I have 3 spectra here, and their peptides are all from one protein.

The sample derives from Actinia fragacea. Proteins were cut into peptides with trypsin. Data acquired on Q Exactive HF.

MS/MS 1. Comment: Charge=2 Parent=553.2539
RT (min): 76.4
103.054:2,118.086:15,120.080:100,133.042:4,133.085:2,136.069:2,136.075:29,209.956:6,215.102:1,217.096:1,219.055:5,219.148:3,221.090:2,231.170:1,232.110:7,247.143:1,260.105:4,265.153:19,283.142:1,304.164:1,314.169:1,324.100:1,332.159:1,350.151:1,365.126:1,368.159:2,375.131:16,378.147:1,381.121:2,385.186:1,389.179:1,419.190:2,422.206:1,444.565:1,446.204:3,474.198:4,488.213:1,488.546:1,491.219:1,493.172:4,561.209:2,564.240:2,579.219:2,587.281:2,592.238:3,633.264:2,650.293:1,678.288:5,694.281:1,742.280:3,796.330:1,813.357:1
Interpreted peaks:
118.086 y1
265.153 y2
260.105 b2
375.131 b3
474.198 b4
678.288 b6
247.143 y2-H2O
133.042 a1
232.110 a2
446.204 a4
650.293 a6
215.102 int(VD)
221.090 int(GY)
304.164 int(VFG)
314.169 int(VDV)
368.159 int(FGY)
419.190 int(DVFG)
120.080 immonium F
136.075 immonium Y
Best hit: C[Carbamidomethyl]VDVFGYFV [almost certain]

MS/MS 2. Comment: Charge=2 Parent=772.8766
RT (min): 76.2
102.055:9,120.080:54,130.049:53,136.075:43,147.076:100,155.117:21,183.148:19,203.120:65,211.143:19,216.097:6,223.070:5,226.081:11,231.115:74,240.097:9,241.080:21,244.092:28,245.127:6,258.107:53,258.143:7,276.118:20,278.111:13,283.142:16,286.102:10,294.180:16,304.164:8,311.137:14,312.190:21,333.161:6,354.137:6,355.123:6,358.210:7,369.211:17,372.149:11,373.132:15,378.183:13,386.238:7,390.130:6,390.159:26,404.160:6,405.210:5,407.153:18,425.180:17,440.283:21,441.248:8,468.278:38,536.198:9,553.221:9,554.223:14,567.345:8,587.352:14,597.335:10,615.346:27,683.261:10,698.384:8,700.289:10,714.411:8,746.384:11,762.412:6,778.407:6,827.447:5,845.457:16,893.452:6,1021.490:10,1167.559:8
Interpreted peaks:
147.076 y1
276.118 y2
390.159 y3
553.221 y4
700.289 y5
1167.559 y10
231.115 b2
378.183 b3
746.384 b7
845.457 b8
130.049 y1-NH3
258.107 y2-H2O
372.149 y3-H2O
373.132 y3-NH3
536.198 y4-NH3
683.261 y5-NH3
827.447 b8-H2O
203.120 a2
183.148 int(PL-CO)
211.143 int(PL)
216.097 int(NE-CO)
226.081 int(NE-H2O)
244.092 int(NE)
245.127 int(FP)
258.143 int(TGV)
278.111 int(YN)
283.142 int(FY-CO)
294.180 int(PLT-H2O)
304.164 int(GVF)
311.137 int(FY)
312.190 int(PLT)
358.210 int(FPL)
369.211 int(PLTG)
405.210 int(TGVF)
407.153 int(YNE)
425.180 int(FYN)
468.278 int(PLTGV)
554.223 int(FYNE)
615.346 int(PLTGVF)
102.055 immonium E
120.080 immonium F
136.075 immonium Y
Best hit: VMFPLTGVFYNEQ [almost certain]

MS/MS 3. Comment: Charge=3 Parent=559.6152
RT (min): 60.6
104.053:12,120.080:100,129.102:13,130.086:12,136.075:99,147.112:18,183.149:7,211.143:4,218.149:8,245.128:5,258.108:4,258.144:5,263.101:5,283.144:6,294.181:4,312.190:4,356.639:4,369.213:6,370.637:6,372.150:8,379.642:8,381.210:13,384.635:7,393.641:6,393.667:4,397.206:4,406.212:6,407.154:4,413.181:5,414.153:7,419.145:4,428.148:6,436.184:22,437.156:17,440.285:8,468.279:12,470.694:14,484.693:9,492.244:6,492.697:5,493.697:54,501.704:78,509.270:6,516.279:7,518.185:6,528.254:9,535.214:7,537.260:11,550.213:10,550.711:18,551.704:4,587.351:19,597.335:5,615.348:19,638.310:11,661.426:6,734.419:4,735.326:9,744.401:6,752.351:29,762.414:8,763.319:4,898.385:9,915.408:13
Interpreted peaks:
147.112 y1
218.149 y2
381.210 y3
509.270 y4
638.310 y5
752.351 y6
915.408 y7
245.128 b2
516.279 b5
615.348 b6
762.414 b7
129.102 y1-H2O
130.086 y1-NH3
492.244 y4-NH3
735.326 y6-NH3
898.385 y7-NH3
597.335 b6-H2O
744.401 b7-H2O
587.351 a6
734.419 a7
183.149 int(PL-CO)
211.143 int(PL)
258.108 int(EQ)
258.144 int(TGV)
294.181 int(PLT-H2O)
312.190 int(PLT)
369.213 int(PLTG)
372.150 int(NEQ)
407.154 int(YNE)
468.279 int(PLTGV)
535.214 int(YNEQ)
120.080 immonium F
136.075 immonium Y
Best hit: FPLTGVFYNEQYAK [almost certain]

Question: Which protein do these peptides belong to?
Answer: Uncharacterized protein LOC116294986 (LOC116294986, A0A6P8HTI4, Actinia tenebrosa).

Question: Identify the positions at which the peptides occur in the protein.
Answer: VMFPLTGVFYNEQ (107-119), FPLTGVFYNEQYAK (109-122), CVDVFGYFV (179-187).

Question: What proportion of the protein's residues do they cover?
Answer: 25 out of 187 residues (13%).